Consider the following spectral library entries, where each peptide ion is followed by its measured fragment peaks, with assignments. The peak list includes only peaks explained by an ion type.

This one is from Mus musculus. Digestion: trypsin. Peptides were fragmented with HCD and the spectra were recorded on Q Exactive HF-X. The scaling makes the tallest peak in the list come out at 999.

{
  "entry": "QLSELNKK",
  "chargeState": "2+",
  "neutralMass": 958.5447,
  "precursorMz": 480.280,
  "peak_list": [[84.045,189,"immonium E-H2O"],[84.081,557,"immonium K-NH3"],[86.097,487,"immonium L/I"],[129.102,999,"y1-H2O"],[130.087,267,"y1-NH3"],[147.113,504,"y1"],[214.155,447,"a2"],[217.082,165,"internal SE"],[224.139,156,"b2-H2O"],[228.134,250,"internal LN"],[312.155,79,"b3-NH3"],[359.709,154,"y6++"],[389.251,153,"y3"],[471.275,663,"precursor-H2O++"],[471.771,777,"precursor-NH3++"],[502.334,218,"y4"],[631.373,72,"y5"],[667.350,56,"b6-H2O"],[700.390,48,"y6-H2O"],[718.409,464,"y6"],[795.435,65,"b7-H2O"],[813.443,35,"b7"],[831.488,46,"y7"]]
}
How sure: 0.99